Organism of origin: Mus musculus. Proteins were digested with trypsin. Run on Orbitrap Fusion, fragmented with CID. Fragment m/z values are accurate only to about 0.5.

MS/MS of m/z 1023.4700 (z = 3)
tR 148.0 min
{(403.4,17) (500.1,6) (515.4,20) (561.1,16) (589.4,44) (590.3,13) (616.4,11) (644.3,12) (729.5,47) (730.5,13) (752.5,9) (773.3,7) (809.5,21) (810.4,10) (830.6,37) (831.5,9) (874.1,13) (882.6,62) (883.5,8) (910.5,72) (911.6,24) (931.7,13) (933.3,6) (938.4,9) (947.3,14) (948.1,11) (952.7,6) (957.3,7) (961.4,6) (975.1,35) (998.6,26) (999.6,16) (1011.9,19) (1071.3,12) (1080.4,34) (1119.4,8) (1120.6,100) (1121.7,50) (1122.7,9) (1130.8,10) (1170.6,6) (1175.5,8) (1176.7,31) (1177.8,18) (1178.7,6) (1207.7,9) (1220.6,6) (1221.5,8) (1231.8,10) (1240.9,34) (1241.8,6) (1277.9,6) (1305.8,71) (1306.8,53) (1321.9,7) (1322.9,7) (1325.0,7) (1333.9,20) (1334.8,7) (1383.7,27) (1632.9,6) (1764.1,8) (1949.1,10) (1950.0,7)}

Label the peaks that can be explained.
  403.4 y3+
  589.4 y4+
  752.5 y5+
  809.5 y6+
  910.5 y7+
  1120.6 y9+
  561.1 y9++
  1207.7 y10+
  1321.9 y12+
  882.6 y16++
  947.3 y17++
  1170.6 y20++
  1277.9 y22++
  515.4 b3+
  616.4 b4+
  729.5 b5+
  830.6 b6+
  1176.7 b8+
  1305.8 b9+
  1632.9 b12+
  931.7 b15++
  1949.1 b16+
  975.1 b16++
  1080.4 b18++
  1130.8 b19++
  1240.9 b21++
  1333.9 b22++
  998.6 b7-H2O+
  1071.3 b18-H2O++
  1231.8 b21-H2O++
  590.3 y4+ 13C
  730.5 b5+ 13C
  810.4 y6+ 13C
  831.5 b6+ 13C
  911.6 y7+ 13C
  999.6 b7-H2O+ 13C
  1121.7 y9+ 13C
  1177.8 b8+ 13C
  1306.8 b9+ 13C
  1322.9 y12+ 13C
  1950.0 b16+ 13C

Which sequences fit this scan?
* [TMT6plex]-DAVTLTWC[Carbamidomethyl]EPDDDGGSPITGYWVER - 0.99